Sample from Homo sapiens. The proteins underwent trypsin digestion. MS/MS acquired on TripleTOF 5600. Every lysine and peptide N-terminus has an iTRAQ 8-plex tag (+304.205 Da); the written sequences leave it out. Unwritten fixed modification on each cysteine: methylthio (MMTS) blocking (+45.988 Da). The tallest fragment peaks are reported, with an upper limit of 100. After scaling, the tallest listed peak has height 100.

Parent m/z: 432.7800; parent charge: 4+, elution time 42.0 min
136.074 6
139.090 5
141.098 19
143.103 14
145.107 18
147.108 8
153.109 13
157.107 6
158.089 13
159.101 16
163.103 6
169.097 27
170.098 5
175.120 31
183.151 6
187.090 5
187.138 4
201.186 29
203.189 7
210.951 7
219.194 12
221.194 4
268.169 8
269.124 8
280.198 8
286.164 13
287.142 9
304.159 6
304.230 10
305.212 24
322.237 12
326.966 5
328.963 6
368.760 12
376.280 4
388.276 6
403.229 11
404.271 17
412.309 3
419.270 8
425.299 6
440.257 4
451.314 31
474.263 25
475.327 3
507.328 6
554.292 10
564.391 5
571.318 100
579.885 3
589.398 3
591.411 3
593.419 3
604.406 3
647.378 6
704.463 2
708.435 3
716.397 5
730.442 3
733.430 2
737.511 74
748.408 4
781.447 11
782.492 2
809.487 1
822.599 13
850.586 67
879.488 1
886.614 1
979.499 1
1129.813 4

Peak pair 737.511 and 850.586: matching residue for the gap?
Here the gap is 113.075, a match for leucine or isoleucine (L/I) with its residue mass of 113.084.

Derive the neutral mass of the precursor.
1727.091 Da, which is the difference m/z − 1.00728 multiplied by 4.

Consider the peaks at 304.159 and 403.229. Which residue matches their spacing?
Taking the difference yields 99.070, in agreement with valine (V), residue mass 99.068.

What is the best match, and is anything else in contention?
KLPPLPAVER
Chance of being right: 99%

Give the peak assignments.
y1 175.120
y2 304.159
y3 403.229
y4 474.263
y5 571.318
y5++ 286.164
y7 781.447
b1 737.511
b2 850.586
y1-H2O 157.107
y1-NH3 158.089
y5-NH3 554.292
b8-NH3++ 704.463
a2 822.599
int. PA 169.097
intact tag 305.212

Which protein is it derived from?
Double-stranded RNA-binding protein Staufen homolog 1 (STAU1, O95793), residues 251 to 260.

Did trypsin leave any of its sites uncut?
n = 1; after K1.